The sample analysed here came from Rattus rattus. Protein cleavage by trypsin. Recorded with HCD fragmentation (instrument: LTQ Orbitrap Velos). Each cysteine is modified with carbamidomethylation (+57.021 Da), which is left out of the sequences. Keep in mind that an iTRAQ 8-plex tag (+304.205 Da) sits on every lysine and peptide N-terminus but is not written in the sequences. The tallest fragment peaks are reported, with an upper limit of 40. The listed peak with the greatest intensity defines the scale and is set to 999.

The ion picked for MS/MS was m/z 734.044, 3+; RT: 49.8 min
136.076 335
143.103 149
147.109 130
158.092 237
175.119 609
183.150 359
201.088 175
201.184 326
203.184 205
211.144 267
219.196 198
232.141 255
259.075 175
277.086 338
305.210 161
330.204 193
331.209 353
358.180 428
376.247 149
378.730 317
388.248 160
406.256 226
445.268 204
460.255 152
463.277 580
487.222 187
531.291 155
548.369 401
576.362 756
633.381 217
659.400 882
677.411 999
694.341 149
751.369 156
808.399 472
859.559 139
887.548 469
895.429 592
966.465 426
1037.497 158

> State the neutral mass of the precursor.
Take the m/z, subtract 1.00728, multiply what remains by 3, and you get 2199.110 Da.

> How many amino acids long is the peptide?
Its length is 19 residues.

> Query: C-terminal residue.
R = arginine.

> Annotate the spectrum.
| m/z | ion |
|---|---|
| 175.119 | y1 |
| 232.141 | y2 |
| 331.209 | y3 |
| 460.255 | y4 |
| 531.291 | y5 |
| 694.341 | y6 |
| 751.369 | y7 |
| 808.399 | y8 |
| 895.429 | y9 |
| 966.465 | y10 |
| 1037.497 | y11 |
| 406.256 | b1 |
| 463.277 | b2 |
| 576.362 | b3 |
| 677.411 | b4 |
| 887.548 | b6 |
| 158.092 | y1-NH3 |
| 445.268 | b2-H2O |
| 659.400 | b4-H2O |
| 548.369 | a3 |
| 859.559 | a6 |
| 183.150 | PL-CO internal |
| 201.088 | EA internal |
| 211.144 | PL internal |
| 259.075 | M[Oxidation]E-H2O internal |
| 277.086 | M[Oxidation]E internal |
| 358.180 | PLM[Oxidation] internal |
| 487.222 | PLM[Oxidation]E internal |
| 136.076 | imm. Y |
| 305.210 | whole tag |

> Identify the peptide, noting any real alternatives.
TGLTPLM[Oxidation]EAASGGYAEVGR
Estimated probability: 99%

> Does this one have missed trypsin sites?
No site was missed.

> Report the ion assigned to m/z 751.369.
m/z 751.369 is identified as y7, representing the last 7 residues (GYAEVGR), charge 1+.

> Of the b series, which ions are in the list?
b1, b2, b3, b4 and b6.

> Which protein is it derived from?
Ankyrin repeat domain-containing protein 17 (Ankrd17, A0A8I6AAR9, Rattus norvegicus), residues 1294 to 1312; the same sequence is also encoded elsewhere (other genes: 2).